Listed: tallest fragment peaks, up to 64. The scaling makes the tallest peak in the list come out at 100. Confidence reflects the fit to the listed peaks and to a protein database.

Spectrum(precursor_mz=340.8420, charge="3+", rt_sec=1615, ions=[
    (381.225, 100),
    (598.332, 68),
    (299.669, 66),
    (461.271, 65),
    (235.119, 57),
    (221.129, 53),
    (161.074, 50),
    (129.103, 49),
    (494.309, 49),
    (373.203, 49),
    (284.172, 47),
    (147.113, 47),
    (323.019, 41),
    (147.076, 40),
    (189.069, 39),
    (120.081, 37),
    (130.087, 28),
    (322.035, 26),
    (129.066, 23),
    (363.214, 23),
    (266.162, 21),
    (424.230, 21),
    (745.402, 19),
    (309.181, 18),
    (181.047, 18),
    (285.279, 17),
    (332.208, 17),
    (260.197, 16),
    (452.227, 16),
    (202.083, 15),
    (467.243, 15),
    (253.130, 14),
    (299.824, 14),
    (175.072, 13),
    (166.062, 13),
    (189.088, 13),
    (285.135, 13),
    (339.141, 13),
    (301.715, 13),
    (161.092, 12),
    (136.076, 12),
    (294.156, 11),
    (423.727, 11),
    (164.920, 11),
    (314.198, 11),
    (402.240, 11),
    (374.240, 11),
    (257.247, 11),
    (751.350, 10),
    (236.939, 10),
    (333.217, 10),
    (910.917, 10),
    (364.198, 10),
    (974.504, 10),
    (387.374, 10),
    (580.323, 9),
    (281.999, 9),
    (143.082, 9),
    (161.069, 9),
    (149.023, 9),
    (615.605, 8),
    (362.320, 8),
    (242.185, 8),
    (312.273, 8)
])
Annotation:
m/z 147.113: y1 +K
m/z 260.197: y2 +L
m/z 374.240: y3 +N
m/z 461.271: y4 +S
m/z 598.332: y5 +H
m/z 299.669: y5²⁺
m/z 745.402: y6 +F
m/z 373.203: y6²⁺
m/z 423.727: y7²⁺ +T
m/z 467.243: y8²⁺ +S
m/z 175.072: b2 +SS
m/z 129.103: y1-H2O
m/z 130.087: y1-NH3
m/z 242.185: y2-H2O
m/z 580.323: y5-H2O
m/z 364.198: y6-H2O²⁺
m/z 147.076: a2
m/z 339.141: internal HSN
m/z 452.227: internal HSNL
m/z 120.081: immonium F
Assignment: SSTFHSNLK
Estimated probability: 0.99
Modified residues: none | Formula: C44H69N13O15 | Calculated mass: 1019.5036 Da | Mass error: +0.5 ppm | Observed mass: 1019.504 Da | Order taken from the database: none

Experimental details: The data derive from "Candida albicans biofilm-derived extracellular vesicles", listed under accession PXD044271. Material from Candida albicans was analysed. Proteomic identification of proteins carried by extracellular vesicles isolated from 48-h biofilms of Candida albicans, used to study the vesicles' roles in caspofungin tolerance, biofilm detachment and proteolytic activity. The deposited run covers vesicles from strain SC5314. Sample conditions: strain: SC5314; material: biofilm-derived extracellular vesicles; medium: RPMI 1640 with HEPES; time: 48 h biofilm growth. The sample was digested using trypsin. Acquisition instrument: Q Exactive HF.